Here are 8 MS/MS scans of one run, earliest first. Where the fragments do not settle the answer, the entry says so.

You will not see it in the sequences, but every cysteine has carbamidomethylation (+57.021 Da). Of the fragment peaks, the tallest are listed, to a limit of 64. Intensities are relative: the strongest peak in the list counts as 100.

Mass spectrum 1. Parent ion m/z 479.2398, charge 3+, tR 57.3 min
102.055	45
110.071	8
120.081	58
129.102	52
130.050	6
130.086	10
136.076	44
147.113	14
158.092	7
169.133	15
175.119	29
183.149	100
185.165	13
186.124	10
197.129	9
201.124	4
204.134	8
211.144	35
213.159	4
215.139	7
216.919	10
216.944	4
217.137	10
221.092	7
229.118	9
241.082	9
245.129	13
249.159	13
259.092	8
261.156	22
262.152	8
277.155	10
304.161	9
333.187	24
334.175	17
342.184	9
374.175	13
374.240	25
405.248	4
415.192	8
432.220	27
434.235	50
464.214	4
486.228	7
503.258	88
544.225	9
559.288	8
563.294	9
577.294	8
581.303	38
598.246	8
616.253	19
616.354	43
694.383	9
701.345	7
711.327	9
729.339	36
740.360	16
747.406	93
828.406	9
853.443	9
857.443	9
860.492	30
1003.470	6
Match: IYGVEEEIAQER [99%]
PTMs: none; Matched intensity: 25%
Peak labels:
102.055	45	imm. E
110.071	8	n/a
120.081	58	n/a
129.102	52	n/a
130.050	6	n/a
130.086	10	n/a
136.076	44	imm. Y
147.113	14	n/a
158.092	7	y1-17
169.133	15	n/a
175.119	29	y1
183.149	100	n/a
185.165	13	n/a
186.124	10	n/a
197.129	9	n/a
201.124	4	n/a
204.134	8	n/a
211.144	35	n/a
213.159	4	n/a
215.139	7	n/a
216.919	10	n/a
216.944	4	n/a
217.137	10	n/a
221.092	7	n/a
229.118	9	n/a
241.082	9	n/a
245.129	13	n/a
249.159	13	a2
259.092	8	n/a
261.156	22	n/a
262.152	8	n/a
277.155	10	b2
304.161	9	y2
333.187	24	n/a
334.175	17	b3
342.184	9	n/a
374.175	13	n/a
374.240	25	n/a
405.248	4	n/a
415.192	8	y3-17
432.220	27	y3
434.235	50	n/a
464.214	4	n/a
486.228	7	y4-17
503.258	88	y4
544.225	9	n/a
559.288	8	n/a
563.294	9	n/a
577.294	8	n/a
581.303	38	n/a
598.246	8	n/a
616.253	19	n/a
616.354	43	n/a
694.383	9	n/a
701.345	7	n/a
711.327	9	n/a
729.339	36	n/a
740.360	16	n/a
747.406	93	n/a
828.406	9	n/a
853.443	9	n/a
857.443	9	n/a
860.492	30	n/a
1003.470	6	y8
Apparently also in the isolation window: LGDKYYLFTASR (3+, m/z 478.59): 262.152 y2 | 333.187 y3 | 434.235 y4 | 577.294 b5 | 581.303 y5 | 740.360 b6 | 853.443 b7

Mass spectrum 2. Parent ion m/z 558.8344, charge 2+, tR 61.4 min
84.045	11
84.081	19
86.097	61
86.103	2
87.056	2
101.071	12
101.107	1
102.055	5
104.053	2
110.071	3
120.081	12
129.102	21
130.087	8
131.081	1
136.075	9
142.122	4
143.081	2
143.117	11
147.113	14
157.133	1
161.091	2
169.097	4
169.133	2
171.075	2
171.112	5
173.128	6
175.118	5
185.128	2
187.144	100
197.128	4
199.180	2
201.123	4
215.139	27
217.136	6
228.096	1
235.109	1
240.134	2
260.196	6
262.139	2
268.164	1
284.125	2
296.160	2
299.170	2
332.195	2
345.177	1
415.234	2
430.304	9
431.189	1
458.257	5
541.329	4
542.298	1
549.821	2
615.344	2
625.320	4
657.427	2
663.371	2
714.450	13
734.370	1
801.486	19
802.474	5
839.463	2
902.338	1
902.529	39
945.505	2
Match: TLTSGVQGLLK [99%]
PTMs: none; Matched intensity: 76%
Peak labels:
84.045	11	imm. Q-17
84.081	19	imm. K-17
86.097	61	imm. L/I
86.103	2	n/a
87.056	2	n/a
101.071	12	imm. Q
101.107	1	imm. K
102.055	5	n/a
104.053	2	n/a
110.071	3	n/a
120.081	12	n/a
129.102	21	y1-18
130.087	8	y1-17
131.081	1	n/a
136.075	9	n/a
142.122	4	n/a
143.081	2	n/a
143.117	11	GL-28 internal
147.113	14	y1
157.133	1	n/a
161.091	2	n/a
169.097	4	n/a
169.133	2	n/a
171.075	2	n/a
171.112	5	GL internal
173.128	6	n/a
175.118	5	n/a
185.128	2	n/a
187.144	100	a2
197.128	4	b2-18
199.180	2	n/a
201.123	4	n/a
215.139	27	b2
217.136	6	n/a
228.096	1	n/a
235.109	1	n/a
240.134	2	n/a
260.196	6	y2
262.139	2	n/a
268.164	1	n/a
284.125	2	n/a
296.160	2	n/a
299.170	2	QGL internal
332.195	2	n/a
345.177	1	TSGV internal
415.234	2	n/a
430.304	9	y4
431.189	1	n/a
458.257	5	n/a
541.329	4	y5-17
542.298	1	n/a
549.821	2	n/a
615.344	2	n/a
625.320	4	n/a
657.427	2	y6
663.371	2	n/a
714.450	13	y7
734.370	1	n/a
801.486	19	y8
802.474	5	n/a
839.463	2	b9-18
902.338	1	n/a
902.529	39	y9
945.505	2	n/a

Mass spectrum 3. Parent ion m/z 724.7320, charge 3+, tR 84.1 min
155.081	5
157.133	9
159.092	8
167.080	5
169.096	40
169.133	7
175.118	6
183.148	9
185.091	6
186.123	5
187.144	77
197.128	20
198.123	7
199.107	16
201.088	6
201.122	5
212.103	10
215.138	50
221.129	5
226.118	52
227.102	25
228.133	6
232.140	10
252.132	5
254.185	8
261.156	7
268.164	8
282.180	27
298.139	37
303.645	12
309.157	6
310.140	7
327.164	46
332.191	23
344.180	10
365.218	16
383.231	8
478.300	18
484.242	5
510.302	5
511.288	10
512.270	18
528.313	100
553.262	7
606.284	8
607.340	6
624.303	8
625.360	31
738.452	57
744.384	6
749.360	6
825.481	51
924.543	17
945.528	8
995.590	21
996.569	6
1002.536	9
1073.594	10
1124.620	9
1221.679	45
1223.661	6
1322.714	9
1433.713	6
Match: TLEPAIPQTPEAVSPLPVANK [99%]
PTMs: none; Matched intensity: 80%
Peak labels:
155.081	5	n/a
157.133	9	n/a
159.092	8	n/a
167.080	5	SP-18 internal
169.096	40	PA internal
169.133	7	n/a
175.118	6	n/a
183.148	9	n/a
185.091	6	SP internal
186.123	5	n/a
187.144	77	a2
197.128	20	b2-18
198.123	7	PQ-28 internal
199.107	16	TP internal
201.088	6	EA internal
201.122	5	n/a
212.103	10	n/a
215.138	50	b2
221.129	5	n/a
226.118	52	PQ internal
227.102	25	EP internal
228.133	6	n/a
232.140	10	n/a
252.132	5	n/a
254.185	8	n/a
261.156	7	y2
268.164	8	PVA internal
282.180	27	PAI internal
298.139	37	EPA internal
303.645	12	n/a
309.157	6	PQT-18 internal
310.140	7	n/a
327.164	46	PQT internal
332.191	23	y3
344.180	10	b3
365.218	16	n/a
383.231	8	n/a
478.300	18	PLPVA internal
484.242	5	PEAVS internal
510.302	5	n/a
511.288	10	y5-17
512.270	18	b5
528.313	100	y5
553.262	7	PQTPE internal
606.284	8	n/a
607.340	6	b6-18
624.303	8	n/a
625.360	31	b6
738.452	57	y7
744.384	6	n/a
749.360	6	n/a
825.481	51	y8
924.543	17	y9
945.528	8	n/a
995.590	21	y10
996.569	6	n/a
1002.536	9	n/a
1073.594	10	n/a
1124.620	9	y11
1221.679	45	y12
1223.661	6	n/a
1322.714	9	y13
1433.713	6	n/a

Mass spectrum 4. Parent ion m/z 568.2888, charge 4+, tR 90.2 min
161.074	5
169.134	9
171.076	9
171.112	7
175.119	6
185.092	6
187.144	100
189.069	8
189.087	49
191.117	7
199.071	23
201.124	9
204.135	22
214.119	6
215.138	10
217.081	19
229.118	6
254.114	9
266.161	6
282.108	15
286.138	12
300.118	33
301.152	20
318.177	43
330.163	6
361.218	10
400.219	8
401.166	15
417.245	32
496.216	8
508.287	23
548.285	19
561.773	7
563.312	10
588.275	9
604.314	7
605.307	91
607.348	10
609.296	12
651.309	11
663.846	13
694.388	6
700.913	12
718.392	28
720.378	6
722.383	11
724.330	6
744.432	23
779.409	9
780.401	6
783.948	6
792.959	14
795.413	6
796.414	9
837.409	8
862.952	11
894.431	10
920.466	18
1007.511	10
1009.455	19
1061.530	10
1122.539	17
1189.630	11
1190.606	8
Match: DTTIDGLDIHKDDILGMVNGK [99%]
PTMs: none; Matched intensity: 66%
Peak labels:
161.074	5	GM-28 internal
169.134	9	n/a
171.076	9	n/a
171.112	7	GL internal
175.119	6	n/a
185.092	6	n/a
187.144	100	TI-28 internal
189.069	8	GM internal
189.087	49	a2
191.117	7	n/a
199.071	23	b2-18
201.124	9	ID-28 internal
204.135	22	y2
214.119	6	VN internal
215.138	10	TI internal
217.081	19	b2
229.118	6	ID internal
254.114	9	n/a
266.161	6	HK internal
282.108	15	n/a
286.138	12	IDG internal
300.118	33	b3-18
301.152	20	y3-17
318.177	43	y3
330.163	6	TID internal
361.218	10	n/a
400.219	8	y4-17
401.166	15	DGLD internal
417.245	32	y4
496.216	8	HKDD internal
508.287	23	n/a
548.285	19	y5
561.773	7	n/a
563.312	10	n/a
588.275	9	y6-17
604.314	7	n/a
605.307	91	y6
607.348	10	n/a
609.296	12	n/a
651.309	11	n/a
663.846	13	y12^2+
694.388	6	n/a
700.913	12	n/a
718.392	28	y7
720.378	6	n/a
722.383	11	n/a
724.330	6	n/a
744.432	23	n/a
779.409	9	n/a
780.401	6	n/a
783.948	6	n/a
792.959	14	n/a
795.413	6	n/a
796.414	9	n/a
837.409	8	n/a
862.952	11	y16^2+
894.431	10	n/a
920.466	18	y17^2+
1007.511	10	n/a
1009.455	19	n/a
1061.530	10	y10
1122.539	17	n/a
1189.630	11	y11
1190.606	8	n/a

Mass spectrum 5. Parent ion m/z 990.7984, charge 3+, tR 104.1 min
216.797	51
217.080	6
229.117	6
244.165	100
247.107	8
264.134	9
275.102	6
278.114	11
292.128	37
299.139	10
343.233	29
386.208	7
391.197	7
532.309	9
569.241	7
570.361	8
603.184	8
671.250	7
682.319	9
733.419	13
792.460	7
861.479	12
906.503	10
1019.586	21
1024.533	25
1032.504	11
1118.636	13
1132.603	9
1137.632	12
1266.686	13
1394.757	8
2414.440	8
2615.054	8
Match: SLNEFNNSQSEYYQELYQYNIVPK [90%]
PTMs: none; Matched intensity: 57%
Peak labels:
216.797	51	n/a
217.080	6	SE internal
229.117	6	n/a
244.165	100	y2
247.107	8	n/a
264.134	9	YQ-28 internal
275.102	6	n/a
278.114	11	YN internal
292.128	37	YQ internal
299.139	10	n/a
343.233	29	y3
386.208	7	n/a
391.197	7	YNI internal
532.309	9	n/a
569.241	7	n/a
570.361	8	y5
603.184	8	n/a
671.250	7	n/a
682.319	9	n/a
733.419	13	y6
792.460	7	n/a
861.479	12	y7
906.503	10	n/a
1019.586	21	n/a
1024.533	25	y8
1032.504	11	n/a
1118.636	13	n/a
1132.603	9	n/a
1137.632	12	y9
1266.686	13	y10
1394.757	8	y11
2414.440	8	n/a
2615.054	8	n/a

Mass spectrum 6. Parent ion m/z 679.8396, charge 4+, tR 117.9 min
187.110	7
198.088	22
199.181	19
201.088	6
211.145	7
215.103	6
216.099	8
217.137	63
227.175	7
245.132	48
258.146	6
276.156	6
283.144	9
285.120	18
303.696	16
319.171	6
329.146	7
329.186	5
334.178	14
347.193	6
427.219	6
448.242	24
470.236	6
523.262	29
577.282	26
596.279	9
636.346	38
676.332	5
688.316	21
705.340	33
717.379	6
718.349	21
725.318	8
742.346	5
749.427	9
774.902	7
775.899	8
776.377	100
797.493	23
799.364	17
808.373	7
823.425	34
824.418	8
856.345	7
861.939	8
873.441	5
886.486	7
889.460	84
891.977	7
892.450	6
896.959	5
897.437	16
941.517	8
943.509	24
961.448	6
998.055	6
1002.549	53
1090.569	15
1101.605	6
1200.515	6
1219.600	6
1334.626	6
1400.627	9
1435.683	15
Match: LGYFDEMKESLSQSVILAQETAEK [99%]
PTMs: none; Matched intensity: 50%
Peak labels:
187.110	7	SV internal
198.088	22	SQ-18 internal
199.181	19	IL-28 internal
201.088	6	AE internal
211.145	7	n/a
215.103	6	n/a
216.099	8	SQ internal
217.137	63	n/a
227.175	7	IL internal
245.132	48	n/a
258.146	6	y2-18
276.156	6	y2
283.144	9	n/a
285.120	18	n/a
303.696	16	n/a
319.171	6	n/a
329.146	7	AQE internal
329.186	5	y3-18
334.178	14	b3
347.193	6	y3
427.219	6	n/a
448.242	24	y4
470.236	6	n/a
523.262	29	n/a
577.282	26	y5
596.279	9	b5
636.346	38	n/a
676.332	5	n/a
688.316	21	y6-17
705.340	33	y6
717.379	6	n/a
718.349	21	n/a
725.318	8	b6
742.346	5	n/a
749.427	9	n/a
774.902	7	n/a
775.899	8	n/a
776.377	100	y7
797.493	23	n/a
799.364	17	b14-18^2+
808.373	7	b14^2+
823.425	34	n/a
824.418	8	n/a
856.345	7	b7
861.939	8	n/a
873.441	5	n/a
886.486	7	n/a
889.460	84	y8
891.977	7	n/a
892.450	6	n/a
896.959	5	n/a
897.437	16	n/a
941.517	8	n/a
943.509	24	n/a
961.448	6	n/a
998.055	6	n/a
1002.549	53	y9
1090.569	15	n/a
1101.605	6	y10
1200.515	6	b10
1219.600	6	n/a
1334.626	6	n/a
1400.627	9	b12
1435.683	15	n/a

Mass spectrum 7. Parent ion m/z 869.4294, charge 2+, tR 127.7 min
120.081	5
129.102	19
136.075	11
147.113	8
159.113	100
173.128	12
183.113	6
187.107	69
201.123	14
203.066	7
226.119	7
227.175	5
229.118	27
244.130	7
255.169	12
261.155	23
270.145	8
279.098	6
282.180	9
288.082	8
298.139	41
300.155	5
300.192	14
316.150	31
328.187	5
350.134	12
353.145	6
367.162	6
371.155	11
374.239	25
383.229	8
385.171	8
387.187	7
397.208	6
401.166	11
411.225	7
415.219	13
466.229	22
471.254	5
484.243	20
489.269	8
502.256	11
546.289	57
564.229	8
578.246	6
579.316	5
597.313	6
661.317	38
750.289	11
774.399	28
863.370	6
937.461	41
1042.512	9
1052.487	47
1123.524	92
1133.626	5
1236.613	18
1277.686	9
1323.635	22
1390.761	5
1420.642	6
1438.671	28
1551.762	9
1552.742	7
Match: SVIDSIADYLDGDLNK [99%]
PTMs: none; Matched intensity: 84%
Peak labels:
120.081	5	n/a
129.102	19	y1-18
136.075	11	imm. Y
147.113	8	y1
159.113	100	a2
173.128	12	SI-28 internal
183.113	6	SI-18 internal
187.107	69	b2
201.123	14	SI internal
203.066	7	DS internal
226.119	7	n/a
227.175	5	n/a
229.118	27	ID internal
244.130	7	y2-17
255.169	12	n/a
261.155	23	y2
270.145	8	n/a
279.098	6	DY internal
282.180	9	b3-18
288.082	8	DGD internal
298.139	41	IDS-18 internal
300.155	5	IAD internal
300.192	14	b3
316.150	31	IDS internal
328.187	5	VID internal
350.134	12	ADY internal
353.145	6	n/a
367.162	6	n/a
371.155	11	n/a
374.239	25	y3
383.229	8	n/a
385.171	8	n/a
387.187	7	DSIA internal
397.208	6	b4-18
401.166	11	LDGD internal
411.225	7	n/a
415.219	13	b4
466.229	22	n/a
471.254	5	y4-18
484.243	20	b5-18
489.269	8	y4
502.256	11	b5
546.289	57	y5
564.229	8	n/a
578.246	6	n/a
579.316	5	n/a
597.313	6	n/a
661.317	38	y6
750.289	11	n/a
774.399	28	y7
863.370	6	n/a
937.461	41	y8
1042.512	9	n/a
1052.487	47	y9
1123.524	92	y10
1133.626	5	n/a
1236.613	18	y11
1277.686	9	n/a
1323.635	22	y12
1390.761	5	n/a
1420.642	6	y13-18
1438.671	28	y13
1551.762	9	y14
1552.742	7	n/a

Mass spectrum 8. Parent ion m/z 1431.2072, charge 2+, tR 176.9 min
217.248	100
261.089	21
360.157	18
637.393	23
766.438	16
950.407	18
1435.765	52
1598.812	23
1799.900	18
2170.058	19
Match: FGEMEVWALEAYGASNVLQEILTYK [60%]
Peak labels:
217.248	100	n/a
261.089	21	EM internal
360.157	18	MEV internal
637.393	23	y5
766.438	16	y6
950.407	18	b8
1435.765	52	y13
1598.812	23	y14
1799.900	18	n/a
2170.058	19	n/a

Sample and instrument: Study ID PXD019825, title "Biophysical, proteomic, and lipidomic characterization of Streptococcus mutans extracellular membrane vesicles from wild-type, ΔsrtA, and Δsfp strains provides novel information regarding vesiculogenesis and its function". Sample from Streptococcus mutans serotype C. Sample conditions: material: cytoplasmic membrane; medium: Terleckyj defined medium; genotype: srtA deletion. Proteins were subjected to digestion with trypsin. The spectra were recorded on Q Exactive HF.